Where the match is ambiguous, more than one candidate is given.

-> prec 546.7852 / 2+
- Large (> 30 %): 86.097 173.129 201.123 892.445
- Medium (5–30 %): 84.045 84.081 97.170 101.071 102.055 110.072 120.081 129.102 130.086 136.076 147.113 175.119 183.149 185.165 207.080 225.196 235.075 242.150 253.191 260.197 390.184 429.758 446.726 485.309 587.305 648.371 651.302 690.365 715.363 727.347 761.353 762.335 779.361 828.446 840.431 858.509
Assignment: SLLQM[Oxidation]DELK
Confidence: confident, 99%
PTMs: oxidation on M5
Molecular formula: C46H81N11O17S
Calculated mass: 1091.5533 Da
Precursor mass error: +2.4 ppm
Explained intensity: 71%
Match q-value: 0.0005
From protein: RNA helicase (Mtr4, Q9Y134)
Location: 857-865
Taxon: Drosophila melanogaster
Order taken from the database: S1-L2, M5-E7
Fragment assignments: 84.045 imm E-H2O; 84.081 imm K-NH3; 86.097 imm L/I; 101.071 imm Q; 102.055 imm E; 129.102 y1-H2O+; 130.086 y1-NH3+; 147.113 y1+; 173.129 a2+; 201.123 b2+; 242.150 internal LQ; 260.197 y2+; 390.184 y6++; 446.726 y7++; 587.305 y5-CH4SO+; 651.302 y5+; 715.363 y6-CH4SO+; 761.353 y6-H2O+; 762.335 y6-NH3+; 779.361 y6+; 828.446 y7-CH4SO+; 892.445 y7+

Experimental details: The sample originates from Drosophila melanogaster. Enzyme: trypsin. The instrument was Q Exactive Plus, and the fragmentation method was HCD.